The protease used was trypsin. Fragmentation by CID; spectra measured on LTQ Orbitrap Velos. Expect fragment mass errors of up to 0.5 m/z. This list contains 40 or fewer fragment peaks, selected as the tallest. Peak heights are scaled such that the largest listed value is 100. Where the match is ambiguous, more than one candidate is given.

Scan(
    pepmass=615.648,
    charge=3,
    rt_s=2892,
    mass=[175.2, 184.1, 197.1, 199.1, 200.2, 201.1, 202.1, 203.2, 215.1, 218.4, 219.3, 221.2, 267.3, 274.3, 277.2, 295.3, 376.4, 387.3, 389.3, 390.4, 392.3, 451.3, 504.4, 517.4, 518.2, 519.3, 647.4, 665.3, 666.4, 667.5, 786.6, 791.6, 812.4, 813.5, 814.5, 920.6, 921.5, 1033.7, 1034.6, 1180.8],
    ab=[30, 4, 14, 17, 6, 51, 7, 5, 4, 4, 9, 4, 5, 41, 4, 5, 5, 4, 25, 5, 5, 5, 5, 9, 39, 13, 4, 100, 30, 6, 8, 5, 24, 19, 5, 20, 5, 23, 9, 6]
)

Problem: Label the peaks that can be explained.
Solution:
| m/z | ion |
|---|---|
| 175.2 | y1 +R |
| 274.3 | y2 +V |
| 389.3 | y3 +D |
| 518.2 | y4 +E |
| 665.3 | y5 +F |
| 812.4 | y6 +F |
| 376.4 | b1 +(itraq8)-A |
| 504.4 | b2 +Q |
| 791.6 | b5 +DTA |
| 920.6 | b6 +E |
| 1033.7 | b7 +L |
| 517.4 | b7++ |
| 1180.8 | b8 +F |
| 786.6 | b11++ +FED |
| 647.4 | y5-H2O |
| 390.4 | y3 iso1 |
| 519.3 | y4 iso1 |
| 666.4 | y5 iso1 |
| 921.5 | b6 iso1 |
| 1034.6 | b7 iso1 |

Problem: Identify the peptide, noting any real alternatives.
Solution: {"(itraq8)-AQDTAELFFEDVR": 0.99}

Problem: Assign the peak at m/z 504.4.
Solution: The signal at m/z 504.4 is annotated b2: the first 2 residues (AQ), charge 1+.

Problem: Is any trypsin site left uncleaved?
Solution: None present.